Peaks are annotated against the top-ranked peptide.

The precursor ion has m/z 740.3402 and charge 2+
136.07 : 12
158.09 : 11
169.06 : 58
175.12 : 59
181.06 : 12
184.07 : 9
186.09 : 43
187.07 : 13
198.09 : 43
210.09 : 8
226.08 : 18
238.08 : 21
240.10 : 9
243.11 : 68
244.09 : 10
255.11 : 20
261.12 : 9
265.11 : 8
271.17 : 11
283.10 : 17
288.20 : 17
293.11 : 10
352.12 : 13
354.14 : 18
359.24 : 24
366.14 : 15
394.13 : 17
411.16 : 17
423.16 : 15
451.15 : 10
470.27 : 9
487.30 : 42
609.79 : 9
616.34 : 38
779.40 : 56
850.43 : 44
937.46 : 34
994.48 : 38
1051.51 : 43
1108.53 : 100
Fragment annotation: 175.12 (y1 +R); 288.20 (y2 +L); 359.24 (y3 +A); 487.30 (y4 +Q); 616.34 (y5 +E); 779.40 (y6 +Y); 850.43 (y7 +A); 937.46 (y8 +S); 994.48 (y9 +G); 1051.51 (y10 +G); 1108.53 (y11 +G); 187.07 (b2 +EG); 244.09 (b3 +G); 158.09 (y1-NH3); 271.17 (y2-NH3); 470.27 (y4-NH3); 609.79 (y12-H2O++); 169.06 (b2-H2O); 226.08 (b3-H2O); 354.14 (b4-H2O); 411.16 (b5-H2O); 186.09 (internal GQ); 243.11 (internal GGQ); 265.11 (internal YE-CO); 293.11 (internal YE); 136.07 (Y immonium)
Proposed sequence: EGGQGGGSAYEQALR - 0.99
Molecular formula: C60H94N20O24; Precursor error: -6.2 ppm; Explained intensity: 79%; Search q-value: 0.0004; Taxon: Mytilus galloprovincialis

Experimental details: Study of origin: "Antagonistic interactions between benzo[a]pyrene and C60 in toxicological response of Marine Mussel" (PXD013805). Material from Mytilus galloprovincialis was analysed. Protease: trypsin. The data come from LTQ Orbitrap Velos.